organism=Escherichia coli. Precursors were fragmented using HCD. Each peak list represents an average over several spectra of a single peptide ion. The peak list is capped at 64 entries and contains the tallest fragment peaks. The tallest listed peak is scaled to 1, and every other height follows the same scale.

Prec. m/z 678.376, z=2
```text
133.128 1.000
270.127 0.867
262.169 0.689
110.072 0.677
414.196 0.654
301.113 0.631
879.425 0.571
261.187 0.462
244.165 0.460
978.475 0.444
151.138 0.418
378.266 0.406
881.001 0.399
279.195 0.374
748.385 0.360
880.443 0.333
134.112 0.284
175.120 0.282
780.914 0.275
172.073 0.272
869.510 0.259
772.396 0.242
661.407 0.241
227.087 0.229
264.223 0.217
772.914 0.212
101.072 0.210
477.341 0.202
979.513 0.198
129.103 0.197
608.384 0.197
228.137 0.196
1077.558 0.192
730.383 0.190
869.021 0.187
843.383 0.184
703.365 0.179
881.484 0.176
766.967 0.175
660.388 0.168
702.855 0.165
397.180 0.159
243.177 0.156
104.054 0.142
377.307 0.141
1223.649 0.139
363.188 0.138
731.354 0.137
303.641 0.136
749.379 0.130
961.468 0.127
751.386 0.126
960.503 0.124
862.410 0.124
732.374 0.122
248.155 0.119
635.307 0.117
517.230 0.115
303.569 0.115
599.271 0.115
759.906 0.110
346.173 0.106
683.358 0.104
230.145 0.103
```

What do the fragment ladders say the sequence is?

For precursor m/z 678.376 and charge 2+: neutral mass 1354.737 Da.

y fragments, read from the C-terminus, starting with one water and one proton (19.018):
y1 151.138: +132.120 = K(+4.03)
y2 279.195: +128.057 = Q
y3 378.266: +99.071 = V
y4 477.341: +99.075 = V
y5 608.384: +131.043 = M
y? 1223.649: +615.265 = an open gap
Mass difference, last y ion to MH+: 132.10 = K(+4.03)

Here is the b series, read from the N-terminus and starting from a proton (1.007):
b? 248.155: +247.148 = an open gap
b? 363.188: +115.033 = D
b? 635.307: +272.119 = an open gap
b? 748.385: +113.078 = L/I
b? 879.425: +131.040 = M
b? 978.475: +99.050 = V
b? 1077.558: +99.083 = V
Remainder from the last b ion to MH+ minus water: 260.18 = an open gap

The complement of y 1223.649 lies 115.05 from b 248.155: D

Combined: K[Label:2H(4)]DD<272.119>LMVVQK[Label:2H(4)]. These steps give only the mass of each gap. Leu and Ile weigh the same, so both are written L.

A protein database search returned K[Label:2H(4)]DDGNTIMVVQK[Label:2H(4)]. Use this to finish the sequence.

GNT accounts for the 272.119 gap (calc. 272.112).
Whole peptide: calculated 1354.737 Da, measured 1354.737.

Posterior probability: 99%
Ions assigned: 101.07 is immonium Q, 104.05 is immonium M, 133.13 is y1-H2O, 134.11 is y1-NH3, 151.14 is y1, 230.15 is b2-H2O, 248.16 is b2, 261.19 is y2-H2O, 262.17 is y2-NH3, 279.20 is y2, 363.19 is b3, 378.27 is y3, 477.34 is y4, 517.23 is b5-NH3, 608.38 is y5, 635.31 is b6, 730.38 is b7-H2O, 731.35 is b7-NH3, 748.39 is b7, 749.38 is b7 iso1, 862.41 is b8-NH3, 879.43 is b8, 880.44 is b8 iso1, 960.50 is b9-H2O, 961.47 is b9-NH3, 978.48 is b9, 1077.56 is b10, 1223.65 is y11